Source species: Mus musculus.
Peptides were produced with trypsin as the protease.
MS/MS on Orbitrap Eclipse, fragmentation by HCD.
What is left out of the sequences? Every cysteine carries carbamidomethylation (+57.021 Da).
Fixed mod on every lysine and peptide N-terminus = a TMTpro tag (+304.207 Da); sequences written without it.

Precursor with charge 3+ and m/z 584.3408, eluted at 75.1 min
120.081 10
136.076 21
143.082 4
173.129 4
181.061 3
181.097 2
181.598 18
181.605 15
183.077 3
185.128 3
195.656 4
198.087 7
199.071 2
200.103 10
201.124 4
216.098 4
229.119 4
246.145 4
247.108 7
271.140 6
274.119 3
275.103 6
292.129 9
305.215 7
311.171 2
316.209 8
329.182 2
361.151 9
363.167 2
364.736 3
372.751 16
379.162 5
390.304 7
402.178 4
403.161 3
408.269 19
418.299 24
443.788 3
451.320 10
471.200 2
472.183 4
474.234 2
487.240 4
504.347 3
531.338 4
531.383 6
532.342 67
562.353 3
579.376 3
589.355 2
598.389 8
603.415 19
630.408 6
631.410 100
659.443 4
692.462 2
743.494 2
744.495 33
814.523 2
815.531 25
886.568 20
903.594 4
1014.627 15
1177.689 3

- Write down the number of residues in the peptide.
  Peptide length = 13 residues.

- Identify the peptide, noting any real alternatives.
  INVLAAQYQSLLN
Confidence in the match: 0.99

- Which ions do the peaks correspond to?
  b3 at 631.410, b2 at 532.342, b4 at 744.495, b5 at 815.531, b1 at 418.299, immonium Y at 136.076, b6 at 886.568, a3 at 603.415, b7 at 1014.627, internal-AQ at 200.103, internal-QY at 292.129, internal-YQS-18 at 361.151, whole tag at 305.215, a1 at 390.304, internal-QS-18 at 198.087, internal-AAQ at 271.140, internal-YQS at 379.162, y2-17 at 229.119, y2 at 246.145, internal-AA at 143.082, internal-QS at 216.098, internal-SL at 201.124, internal-SL-28 at 173.129, internal-LA at 185.128, b8 at 1177.689, a2 at 504.347, internal-AQY at 363.167, internal-QSL at 329.182, internal-QSL-18 at 311.171

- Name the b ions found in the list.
  b1, b2, b3, b4, b5, b6, b7 and b8.

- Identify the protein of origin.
  Dynamin-1-like protein (Dnm1l, Q8K1M6), residues 308 to 320.

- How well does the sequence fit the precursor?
  The theoretical value, m/z 584.3389, yields a relative error of +3.2 ppm.